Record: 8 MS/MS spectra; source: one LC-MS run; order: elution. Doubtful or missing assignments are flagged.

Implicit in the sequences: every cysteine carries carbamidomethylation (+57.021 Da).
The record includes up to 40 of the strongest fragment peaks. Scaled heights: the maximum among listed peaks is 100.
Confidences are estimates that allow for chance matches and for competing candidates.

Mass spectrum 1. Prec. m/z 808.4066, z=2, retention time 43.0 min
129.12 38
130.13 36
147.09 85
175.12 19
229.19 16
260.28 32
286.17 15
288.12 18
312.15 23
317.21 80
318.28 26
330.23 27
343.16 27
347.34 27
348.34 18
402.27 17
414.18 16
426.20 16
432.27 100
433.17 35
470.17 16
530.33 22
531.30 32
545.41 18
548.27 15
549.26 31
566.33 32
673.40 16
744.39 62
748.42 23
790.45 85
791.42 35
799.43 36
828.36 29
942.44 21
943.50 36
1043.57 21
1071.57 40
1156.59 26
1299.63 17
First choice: [Delta:H(2)C(2)]-YKNIQDHTDLTNK
Confidence: fairly high
Error: -1.0 ppm; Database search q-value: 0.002
Assignments:
ion	m/z
b3	432.27
y1	147.09
y9	1071.57
y1-H2O	129.12
prec-H2O^2+	799.43
y8	943.50
b3 13C	433.17
y7	828.36
b4	545.41
b3-H2O	414.18
b5	673.40

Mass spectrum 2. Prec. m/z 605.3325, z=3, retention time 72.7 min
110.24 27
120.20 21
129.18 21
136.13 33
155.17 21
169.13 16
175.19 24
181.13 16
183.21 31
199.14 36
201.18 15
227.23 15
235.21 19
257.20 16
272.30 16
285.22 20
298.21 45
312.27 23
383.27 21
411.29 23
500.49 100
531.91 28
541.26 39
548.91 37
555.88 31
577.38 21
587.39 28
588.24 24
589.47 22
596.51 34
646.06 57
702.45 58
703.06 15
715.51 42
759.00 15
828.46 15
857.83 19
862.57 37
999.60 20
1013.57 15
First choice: [Delta:H(2)C(2)]-VGDIIIDTARPFSQQK
Confidence: very low
Assignments:
ion	m/z
y12^2+	702.45
y11^2+	646.06
b3	298.21
b10^2+	541.26
b2	183.21
y9^2+ or b10-H2O^2+	531.91
b4	411.29
a2	155.17
a4	383.27
y1-H2O	129.18
F immonium	120.20
y2-H2O	257.20
y13^2+	759.00

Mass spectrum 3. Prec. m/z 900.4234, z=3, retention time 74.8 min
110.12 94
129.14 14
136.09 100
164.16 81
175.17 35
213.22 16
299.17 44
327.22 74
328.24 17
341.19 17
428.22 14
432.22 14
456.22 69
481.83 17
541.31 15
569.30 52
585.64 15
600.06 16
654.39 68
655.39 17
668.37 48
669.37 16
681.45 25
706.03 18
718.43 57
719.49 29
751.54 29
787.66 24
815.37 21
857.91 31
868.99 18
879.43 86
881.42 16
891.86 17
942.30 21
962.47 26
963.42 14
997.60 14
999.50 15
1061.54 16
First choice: unidentified

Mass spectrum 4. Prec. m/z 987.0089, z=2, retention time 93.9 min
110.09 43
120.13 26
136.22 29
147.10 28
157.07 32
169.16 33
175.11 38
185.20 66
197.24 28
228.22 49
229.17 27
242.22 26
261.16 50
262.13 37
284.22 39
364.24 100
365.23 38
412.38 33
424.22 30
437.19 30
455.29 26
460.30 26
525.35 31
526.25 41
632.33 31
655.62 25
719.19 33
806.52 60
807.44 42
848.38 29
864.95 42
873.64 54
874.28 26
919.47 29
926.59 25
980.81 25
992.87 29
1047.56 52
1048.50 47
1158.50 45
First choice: AIVQLEDGVQ[Deamidated]ISSGDTLAR
Confidence: very low
Lower-ranked matches: AIVQ[Deamidated]LEDGVQISSGDTLAR - very low
Assignments (top candidate):
ion	m/z
b2	185.20
y8	806.52
y2-H2O	228.22
y10	1048.50
b3	284.22
y1	175.11
b4	412.38
a2 or y1-H2O	157.07
b5	525.35
y6	632.33
y9	919.47
y4	460.30

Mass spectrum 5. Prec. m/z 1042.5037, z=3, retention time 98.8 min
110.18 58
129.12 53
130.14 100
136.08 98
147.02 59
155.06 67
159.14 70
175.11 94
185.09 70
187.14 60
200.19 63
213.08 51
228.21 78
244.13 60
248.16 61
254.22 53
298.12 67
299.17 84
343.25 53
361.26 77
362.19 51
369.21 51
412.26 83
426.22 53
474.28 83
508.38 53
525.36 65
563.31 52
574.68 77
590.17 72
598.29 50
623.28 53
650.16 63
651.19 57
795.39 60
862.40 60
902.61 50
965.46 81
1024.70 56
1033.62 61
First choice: [Delta:H(2)C(2)]-FDHHSIVGDNWSPSLNLSQGLGDDFTLK
Confidence: low
Assignments:
ion	m/z
y9	965.46
y3	361.26
W immonium	159.14
b5	650.16
b7	862.40
y7	795.39
y1	147.02
H immonium	110.18
y4	508.38
y1-H2O	129.12
b3	426.22
y5	623.28
b4	563.31

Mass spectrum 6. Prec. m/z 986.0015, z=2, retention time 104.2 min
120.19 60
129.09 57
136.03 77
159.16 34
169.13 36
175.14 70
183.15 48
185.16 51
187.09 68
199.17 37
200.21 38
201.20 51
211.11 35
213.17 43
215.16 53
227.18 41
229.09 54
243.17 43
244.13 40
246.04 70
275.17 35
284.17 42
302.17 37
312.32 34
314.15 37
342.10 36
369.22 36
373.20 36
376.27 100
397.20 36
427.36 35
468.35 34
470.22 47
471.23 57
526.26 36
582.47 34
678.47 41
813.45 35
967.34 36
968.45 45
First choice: DVSISQFLIEANDVTYR selected as M+1
Confidence: low
Assignments:
ion	m/z
Y immonium	136.03
y1	175.14
a2	187.09
F immonium	120.19
b2	215.16
b3-H2O	284.17
b3	302.17
y8	967.34
b4-H2O	397.20

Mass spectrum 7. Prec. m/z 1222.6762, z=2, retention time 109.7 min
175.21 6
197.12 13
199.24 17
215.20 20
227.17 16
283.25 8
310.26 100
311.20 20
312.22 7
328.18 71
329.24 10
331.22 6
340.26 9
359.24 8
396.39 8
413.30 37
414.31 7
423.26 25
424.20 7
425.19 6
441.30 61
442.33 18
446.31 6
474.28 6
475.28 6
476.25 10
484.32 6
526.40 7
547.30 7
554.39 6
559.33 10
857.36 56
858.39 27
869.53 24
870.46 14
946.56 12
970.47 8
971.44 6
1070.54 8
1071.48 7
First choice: ITLIIPTYNAGSLW[Dioxidation]PNVLDAIK
Confidence: very low
Lower-ranked matches: ITLIIPTYNAGSIW[Dioxidation]PNVLDAIK - very low
Assignments (top candidate):
ion	m/z
b3-H2O	310.26
b3	328.18
b4	441.30
a4	413.30
b4-H2O	423.26
y8	869.53
b2	215.20
b4 13C	442.33
y8 13C	870.46
b2-H2O	197.12
y5	559.33
y9-NH3	1070.54
b4-H2O 13C	424.20
a5	526.40
y4	446.31
b5	554.39
y3	331.22

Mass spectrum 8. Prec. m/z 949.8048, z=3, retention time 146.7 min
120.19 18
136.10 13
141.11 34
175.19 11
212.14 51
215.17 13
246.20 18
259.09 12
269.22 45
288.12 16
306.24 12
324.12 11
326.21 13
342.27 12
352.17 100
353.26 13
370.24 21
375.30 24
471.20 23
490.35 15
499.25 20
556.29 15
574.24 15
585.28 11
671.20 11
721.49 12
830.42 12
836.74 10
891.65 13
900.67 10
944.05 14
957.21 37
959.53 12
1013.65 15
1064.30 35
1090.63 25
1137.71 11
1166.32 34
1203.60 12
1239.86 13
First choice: [Delta:H(2)C(2)]-GGAGTFGFTILQETTHLMENLLDEAR
Confidence: fairly high
Error: +0.6 ppm; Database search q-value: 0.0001
Assignments:
ion	m/z
b5-H2O	352.17
b3	212.14
b4	269.22
y16^2+	957.21
y18^2+	1064.30
y20^2+	1166.32
b2	141.11
y9	1090.63
y3	375.30
b5	370.24
b6-H2O	499.25
F immonium	120.19
y2	246.20
y17^2+	1013.65
b7-H2O	556.29
b7	574.24
y4	490.35
prec-H2O^3+	944.05
y21^2+	1239.86
b5-H2O 13C	353.26
y15-H2O^2+	891.65
y8	959.53
y7	830.42
b8 or y12^2+	721.49
a5	342.27
y10	1203.60
y1	175.19
y19^2+	1137.71
y5-H2O	585.28
y15^2+	900.67
y14^2+	836.74

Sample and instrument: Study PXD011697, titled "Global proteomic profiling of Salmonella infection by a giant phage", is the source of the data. The sample is from Salmonella phage SPN3US. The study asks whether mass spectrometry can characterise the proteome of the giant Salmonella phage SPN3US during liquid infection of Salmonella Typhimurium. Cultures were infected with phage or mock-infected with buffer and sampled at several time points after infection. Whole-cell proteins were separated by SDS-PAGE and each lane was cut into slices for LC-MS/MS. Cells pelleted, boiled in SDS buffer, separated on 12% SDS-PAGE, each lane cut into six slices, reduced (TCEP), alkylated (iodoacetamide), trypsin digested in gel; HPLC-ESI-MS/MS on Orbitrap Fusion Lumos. The sample: material: cells; medium: M9CA medium with glucose. Digested with trypsin. Instrument of acquisition: Orbitrap Fusion Lumos. Fragments were measured at unit resolution, so match them within 0.5 m/z.